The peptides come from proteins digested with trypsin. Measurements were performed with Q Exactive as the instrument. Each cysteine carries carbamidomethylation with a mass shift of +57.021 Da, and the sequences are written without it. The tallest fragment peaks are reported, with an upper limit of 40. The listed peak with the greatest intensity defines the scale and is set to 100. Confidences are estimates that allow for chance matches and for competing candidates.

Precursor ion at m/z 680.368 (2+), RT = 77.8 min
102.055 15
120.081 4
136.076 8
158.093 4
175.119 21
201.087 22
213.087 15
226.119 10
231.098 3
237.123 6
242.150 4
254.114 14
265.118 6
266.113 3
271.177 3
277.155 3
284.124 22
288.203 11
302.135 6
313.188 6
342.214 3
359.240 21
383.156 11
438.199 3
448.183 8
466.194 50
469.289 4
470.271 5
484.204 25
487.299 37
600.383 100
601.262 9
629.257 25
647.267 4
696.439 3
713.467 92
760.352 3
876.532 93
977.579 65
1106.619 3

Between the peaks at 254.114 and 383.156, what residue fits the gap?
The distance between the peaks is 129.042, which fits the residue mass of glutamate (E), 129.043.

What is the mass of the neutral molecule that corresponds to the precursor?
1358.721 Da, which is the difference m/z − 1.00728 multiplied by 2.

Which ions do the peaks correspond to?
175.119 -> y1 +R; 288.203 -> y2 +L; 359.240 -> y3 +A; 487.299 -> y4 +Q; 600.383 -> y5 +L; 713.467 -> y6 +I; 876.532 -> y7 +Y; 977.579 -> y8 +T; 1106.619 -> y9 +E; 254.114 -> b3 +[-17.0265]-QAA; 383.156 -> b4 +E; 484.204 -> b5 +T; 647.267 -> b6 +Y; 760.352 -> b7 +I; 158.093 -> y1-17; 271.177 -> y2-17; 342.214 -> y3-17; 469.289 -> y4-18; 470.271 -> y4-17; 696.439 -> y6-17; 466.194 -> b5-18; 629.257 -> b6-18; 226.119 -> a3; 201.087 -> int AE; 213.087 -> int ET-18; 231.098 -> int ET; 237.123 -> int TY-28; 242.150 -> int LQ; 265.118 -> int TY; 277.155 -> int YI; 284.124 -> int AET-18; 302.135 -> int AET; 313.188 -> int LQA; 102.055 -> imm. E; 136.076 -> imm. Y

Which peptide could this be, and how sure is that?
  [-17.0265]-QAAETYILQALR, firm

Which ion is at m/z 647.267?
m/z: 647.267 | Ion: b6 | Description: the first 6 residues (QAAETY), charge 1+

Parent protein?
Tetratricopeptide repeat protein (FUT82_15070, A0A0B7GWD4, Treponema phagedenis), residues 189 to 200.

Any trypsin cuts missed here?
There are none.

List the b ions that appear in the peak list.
b3, b4, b5, b6 and b7.